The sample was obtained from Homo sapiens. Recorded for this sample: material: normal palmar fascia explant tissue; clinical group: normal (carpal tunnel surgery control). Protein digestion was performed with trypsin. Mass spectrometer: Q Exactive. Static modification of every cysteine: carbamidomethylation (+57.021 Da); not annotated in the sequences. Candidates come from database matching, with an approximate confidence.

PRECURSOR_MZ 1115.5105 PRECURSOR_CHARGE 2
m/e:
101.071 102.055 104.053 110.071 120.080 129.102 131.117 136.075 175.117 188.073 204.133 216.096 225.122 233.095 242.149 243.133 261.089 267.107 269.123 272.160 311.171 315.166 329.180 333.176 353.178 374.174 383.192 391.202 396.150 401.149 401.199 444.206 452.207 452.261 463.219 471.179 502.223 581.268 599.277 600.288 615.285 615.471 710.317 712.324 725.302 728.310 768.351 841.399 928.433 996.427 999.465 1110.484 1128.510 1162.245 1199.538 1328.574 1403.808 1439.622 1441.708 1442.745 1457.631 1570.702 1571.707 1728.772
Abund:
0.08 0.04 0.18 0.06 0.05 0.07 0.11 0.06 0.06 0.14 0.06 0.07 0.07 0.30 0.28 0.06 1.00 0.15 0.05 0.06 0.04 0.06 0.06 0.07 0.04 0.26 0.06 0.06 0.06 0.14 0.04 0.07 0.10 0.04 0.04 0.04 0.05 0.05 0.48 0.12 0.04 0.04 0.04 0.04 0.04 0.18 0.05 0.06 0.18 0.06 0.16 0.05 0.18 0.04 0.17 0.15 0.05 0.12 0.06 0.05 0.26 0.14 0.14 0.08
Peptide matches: {"MELQSALEEAEASLEHEEGK": 0.99}
Modifications: none
Molecular formula: C92H148N24O38S
Theoretical neutral mass: 2229.0107 Da
Matched intensity: 80%
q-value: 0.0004
Organism: Homo sapiens
Order taken from the database: M1-E2, S5-A6, H16-E17, G19-K20
Fragment assignments: {"y2 +GK": 204.13, "y3 +E": 333.18, "y5 +HE": 599.28, "y6 +E": 728.31, "y7 +L": 841.40, "y8 +S": 928.43, "y9 +A": 999.47, "y10 +E": 1128.51, "y11 +A": 1199.54, "y11²⁺": 600.29, "y12 +E": 1328.57, "y13 +E": 1457.63, "y14 +L": 1570.70, "y16 +SA": 1728.77, "b2 +ME": 261.09, "b3 +L": 374.17, "b4 +Q": 502.22, "y1-H2O": 129.10, "y3-H2O": 315.17, "y4-H2O": 444.21, "y5-H2O": 581.27, "y6-H2O": 710.32, "y10-H2O": 1110.48, "y13-H2O": 1439.62, "a2": 233.10, "int QS": 216.10, "int EL-H2O": 225.12, "int LQ": 242.15, "int EL": 243.13, "int EH": 267.11, "int SAL": 272.16, "int LQS-H2O": 311.17, "int LQS": 329.18, "int EHE": 396.15, "int SALE": 401.20, "immonium Q": 101.07, "immonium E": 102.06, "immonium M": 104.05, "immonium H": 110.07, "y14 iso1": 1571.71}